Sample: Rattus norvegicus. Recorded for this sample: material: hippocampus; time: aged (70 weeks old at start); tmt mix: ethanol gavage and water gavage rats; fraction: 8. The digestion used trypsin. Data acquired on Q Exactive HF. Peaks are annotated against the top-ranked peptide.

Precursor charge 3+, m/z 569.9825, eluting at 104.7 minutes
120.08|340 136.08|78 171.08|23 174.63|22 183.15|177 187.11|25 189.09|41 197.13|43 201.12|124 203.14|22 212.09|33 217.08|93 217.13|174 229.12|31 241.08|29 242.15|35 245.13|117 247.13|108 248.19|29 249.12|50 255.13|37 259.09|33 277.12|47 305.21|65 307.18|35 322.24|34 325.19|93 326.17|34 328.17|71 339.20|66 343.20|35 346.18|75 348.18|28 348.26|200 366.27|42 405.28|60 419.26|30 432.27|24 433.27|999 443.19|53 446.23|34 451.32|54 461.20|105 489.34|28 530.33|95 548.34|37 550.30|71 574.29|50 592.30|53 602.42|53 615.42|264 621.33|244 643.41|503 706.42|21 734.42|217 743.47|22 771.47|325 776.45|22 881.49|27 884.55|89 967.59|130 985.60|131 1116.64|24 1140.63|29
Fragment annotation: [(247.13, "y2+"), (348.18, "y3+"), (592.30, "y5+"), (433.27, "b1+"), (530.33, "b2+"), (643.41, "b3+"), (771.47, "b4+"), (884.55, "b5+"), (985.60, "b6+"), (1116.64, "b7+"), (229.12, "y2-H2O+"), (574.29, "y5-H2O+"), (967.59, "b6-H2O+"), (405.28, "a1+"), (615.42, "a3+"), (743.47, "a4+"), (189.09, "int(TD-CO)"), (217.08, "int(TD)"), (217.13, "int(PF-CO)"), (242.15, "int(IQ)"), (245.13, "int(PF)"), (249.12, "int(FT)"), (325.19, "int(QIT-H2O)"), (328.17, "int(PFT-H2O)"), (339.20, "int(PIQ)"), (343.20, "int(QIT)"), (346.18, "int(PFT)"), (461.20, "int(PFTD)"), (120.08, "imm F"), (305.21, "whole tag")]
Putative peptide: [TMTpro]-QPIQITMPFTDI
Certainty: 99%
Formula: C72[13C]7H127N15[15N]2O22S
Calculated monoisotopic mass: 1706.9238 Da
Precursor error: +1.1 ppm
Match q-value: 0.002
Protein match: CB1 cannabinoid receptor-interacting protein 1 (Cnrip1, Q5M7A7)
Observed mass: 1706.926 Da
Order not fixed by the main ion series: P8-F9, D11-I12